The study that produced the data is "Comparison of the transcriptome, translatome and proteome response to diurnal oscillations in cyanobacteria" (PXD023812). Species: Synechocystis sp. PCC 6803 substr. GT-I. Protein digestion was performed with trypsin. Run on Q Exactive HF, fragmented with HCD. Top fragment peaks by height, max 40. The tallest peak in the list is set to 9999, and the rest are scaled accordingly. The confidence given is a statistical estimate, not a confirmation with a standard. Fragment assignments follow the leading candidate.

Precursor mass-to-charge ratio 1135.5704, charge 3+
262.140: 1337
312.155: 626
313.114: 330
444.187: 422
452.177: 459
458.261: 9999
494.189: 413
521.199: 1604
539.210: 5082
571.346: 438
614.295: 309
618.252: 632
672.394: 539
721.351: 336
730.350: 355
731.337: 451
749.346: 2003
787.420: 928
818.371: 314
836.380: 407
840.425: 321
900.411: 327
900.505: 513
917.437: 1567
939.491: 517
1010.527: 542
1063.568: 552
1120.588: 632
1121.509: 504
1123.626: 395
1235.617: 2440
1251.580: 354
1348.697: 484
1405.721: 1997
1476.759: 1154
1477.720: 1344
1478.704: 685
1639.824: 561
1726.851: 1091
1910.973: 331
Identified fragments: 262.140 is y2, 458.261 is y4, 571.346 is y5, 672.394 is y6, 787.420 is y7, 900.505 is y8, 1063.568 is y9, 1120.588 is y10, 1235.617 is y11, 1348.697 is y12, 1405.721 is y13, 1476.759 is y14, 1639.824 is y15, 1726.851 is y16, 1910.973 is y18, 452.177 is b4-NH3, 539.210 is b5-NH3, 749.346 is b7-NH3, 836.380 is b8-NH3, 312.155 is int. PVD, 444.187 is int. WEQ
Best candidate: QPENSPLSVWEQVAISYAGLN[Deamidated]GYIDTIPVDK
How sure: firm
Modifications: deamidation on N21
Theoretical neutral mass: 3403.6824 Da
Error: +2.1 ppm
Intensity explained: 74%
Taxon: Synechocystis sp.
Order not fixed by the main ion series: Q1-V13, A14-I15, P28-V29, D30-K31